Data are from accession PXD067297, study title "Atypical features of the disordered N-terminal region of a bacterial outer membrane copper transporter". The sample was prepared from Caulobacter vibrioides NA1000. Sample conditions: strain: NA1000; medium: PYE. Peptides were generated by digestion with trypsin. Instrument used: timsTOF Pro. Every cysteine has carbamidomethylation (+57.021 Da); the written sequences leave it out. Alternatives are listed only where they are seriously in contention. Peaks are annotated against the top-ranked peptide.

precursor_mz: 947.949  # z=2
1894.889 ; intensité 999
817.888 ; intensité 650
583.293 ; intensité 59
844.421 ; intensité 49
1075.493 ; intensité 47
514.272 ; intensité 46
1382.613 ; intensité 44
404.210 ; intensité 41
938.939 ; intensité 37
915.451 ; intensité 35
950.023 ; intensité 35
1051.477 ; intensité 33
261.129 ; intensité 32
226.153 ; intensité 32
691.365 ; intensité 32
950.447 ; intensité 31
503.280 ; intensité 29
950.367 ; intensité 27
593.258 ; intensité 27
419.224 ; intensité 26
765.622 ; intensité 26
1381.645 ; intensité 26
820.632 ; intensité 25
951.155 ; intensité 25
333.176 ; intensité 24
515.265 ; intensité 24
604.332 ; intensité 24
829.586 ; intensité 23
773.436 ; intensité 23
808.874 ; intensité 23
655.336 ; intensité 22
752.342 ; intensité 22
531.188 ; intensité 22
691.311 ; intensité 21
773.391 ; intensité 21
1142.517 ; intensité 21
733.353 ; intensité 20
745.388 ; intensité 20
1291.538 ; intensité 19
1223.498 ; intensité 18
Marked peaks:
| m/z | ion |
|---|---|
| 333.176 | y3 |
| 404.210 | y4 |
| 503.280 | y5 |
| 604.332 | y6 |
| 691.365 | y7 |
| 1051.477 | y10 |
| 1381.645 | y14 |
| 691.311 | y14²⁺ |
| 817.888 | y17²⁺ |
| 261.129 | b2 |
| 514.272 | b5 |
| 773.391 | b8 |
| 844.421 | b9 |
| 915.451 | b10 |
| 1075.493 | b11 |
| 808.874 | y17-H2O²⁺ |
| 583.293 | b6-H2O |
| 745.388 | a8 |
| 938.939 | precursor-H2O²⁺ |
| 1894.889 | precursor |
Interpretation: IM[Oxidation]PGVSATAACESTVADAK
Reliability: almost certain
Mods: oxidation on M2 | Formula: C77H131N21O30S2 | Bond coverage: 11 of 18 | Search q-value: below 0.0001 | Precursor neutral mass: 1893.883 Da | Residues whose order the peaks leave open: I1-M2, P3-V5, S6-T8, D17-K19